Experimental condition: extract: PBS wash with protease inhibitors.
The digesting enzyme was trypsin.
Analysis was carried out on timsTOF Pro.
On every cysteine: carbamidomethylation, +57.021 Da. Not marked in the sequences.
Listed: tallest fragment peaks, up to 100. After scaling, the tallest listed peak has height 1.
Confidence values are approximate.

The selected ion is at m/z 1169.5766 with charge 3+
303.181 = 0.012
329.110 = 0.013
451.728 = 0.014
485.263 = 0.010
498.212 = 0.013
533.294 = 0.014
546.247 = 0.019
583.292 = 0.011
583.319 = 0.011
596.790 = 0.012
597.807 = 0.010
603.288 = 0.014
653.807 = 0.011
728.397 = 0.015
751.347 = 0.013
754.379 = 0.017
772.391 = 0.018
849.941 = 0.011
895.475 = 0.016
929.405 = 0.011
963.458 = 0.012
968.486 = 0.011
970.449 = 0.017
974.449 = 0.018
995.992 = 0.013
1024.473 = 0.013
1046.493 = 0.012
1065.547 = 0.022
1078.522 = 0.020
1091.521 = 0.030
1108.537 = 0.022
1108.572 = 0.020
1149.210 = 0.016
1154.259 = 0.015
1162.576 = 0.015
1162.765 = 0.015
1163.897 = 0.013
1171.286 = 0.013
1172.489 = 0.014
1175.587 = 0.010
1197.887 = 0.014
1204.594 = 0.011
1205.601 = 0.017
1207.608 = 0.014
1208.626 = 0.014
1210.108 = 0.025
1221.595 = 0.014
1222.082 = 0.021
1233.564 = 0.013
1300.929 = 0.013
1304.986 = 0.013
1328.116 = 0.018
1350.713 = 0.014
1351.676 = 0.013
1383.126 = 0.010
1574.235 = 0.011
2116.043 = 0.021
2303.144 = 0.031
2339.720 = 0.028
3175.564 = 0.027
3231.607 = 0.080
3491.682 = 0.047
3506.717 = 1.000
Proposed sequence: YLGPN(deam)GFGGVQISPPSESIVVTNPWHPWWQR
Estimated probability: 80%
Observed mass: 3505.708 Da
Fragment matches:
303.181 → y2
546.247 → b5
596.790 → y8^2+
603.288 → b6
653.807 → y9^2+
772.391 → y5
963.458 → b10
1078.522 → y7-NH3
1091.521 → b11
1108.572 → y18^2+
1163.897 → precursor-NH3^3+
1204.594 → b12
1208.626 → y20^2+
1350.713 → y23^2+
2303.144 → y19